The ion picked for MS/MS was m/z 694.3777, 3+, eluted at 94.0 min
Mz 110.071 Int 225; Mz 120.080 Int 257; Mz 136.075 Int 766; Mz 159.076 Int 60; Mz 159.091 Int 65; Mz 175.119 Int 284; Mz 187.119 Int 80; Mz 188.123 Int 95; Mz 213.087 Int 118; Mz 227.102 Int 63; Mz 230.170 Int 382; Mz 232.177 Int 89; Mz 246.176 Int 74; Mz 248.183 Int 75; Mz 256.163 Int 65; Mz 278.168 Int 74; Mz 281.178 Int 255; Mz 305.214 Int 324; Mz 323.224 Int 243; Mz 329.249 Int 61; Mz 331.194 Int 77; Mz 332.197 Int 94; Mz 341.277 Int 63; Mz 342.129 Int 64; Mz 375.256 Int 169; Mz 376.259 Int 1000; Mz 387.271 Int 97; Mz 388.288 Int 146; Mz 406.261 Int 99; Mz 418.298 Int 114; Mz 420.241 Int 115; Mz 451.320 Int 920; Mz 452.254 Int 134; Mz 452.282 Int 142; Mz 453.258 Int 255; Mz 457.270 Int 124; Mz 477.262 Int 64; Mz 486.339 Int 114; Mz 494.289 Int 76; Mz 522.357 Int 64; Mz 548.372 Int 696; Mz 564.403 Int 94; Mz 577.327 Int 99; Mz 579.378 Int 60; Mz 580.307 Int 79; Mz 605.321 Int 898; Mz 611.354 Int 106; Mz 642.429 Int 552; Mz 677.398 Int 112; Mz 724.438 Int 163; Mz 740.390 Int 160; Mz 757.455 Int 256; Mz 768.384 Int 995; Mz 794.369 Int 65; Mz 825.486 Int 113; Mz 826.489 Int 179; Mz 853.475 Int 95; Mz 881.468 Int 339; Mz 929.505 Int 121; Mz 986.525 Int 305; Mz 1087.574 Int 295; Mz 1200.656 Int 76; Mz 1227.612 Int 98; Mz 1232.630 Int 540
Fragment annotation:
| m/z | ion |
|---|---|
| 175.119 | y1 |
| 387.271 | y3 |
| 486.339 | y4 |
| 642.429 | y6 |
| 757.455 | y7 |
| 929.505 | y9 |
| 986.525 | y10 |
| 1087.574 | y11 |
| 1200.656 | y12 |
| 420.241 | b1 |
| 477.262 | b2 |
| 605.321 | b3 |
| 768.384 | b4 |
| 881.468 | b5 |
| 577.327 | a3 |
| 740.390 | a4 |
| 853.475 | a5 |
| 136.075 | imm. Y |
| 305.214 | intact tag |
Interpretation: (+304.21)-DGQYLLTGGDN(+0.98)GVVIVR
Confidence in the match: 99%
Other possibilities: none close
PTMs: a TMTpro tag on the N-terminus and deamidation on N11
Theoretical neutral mass: 2080.1125 Da
Precursor error: -0.6 ppm
Explained intensity: 42%
Precursor neutral mass: 2080.111 Da
Order taken from the database: G9-D10, G12-V13, I15-V16

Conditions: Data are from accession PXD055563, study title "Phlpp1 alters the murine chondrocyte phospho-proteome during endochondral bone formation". The sample was sourced from Mus musculus. The sample: material: chondrocytes; extract: total protein (unenriched); fraction: 09. The peptides result from digestion with trypsin. Note that the instrument was Orbitrap Fusion Lumos.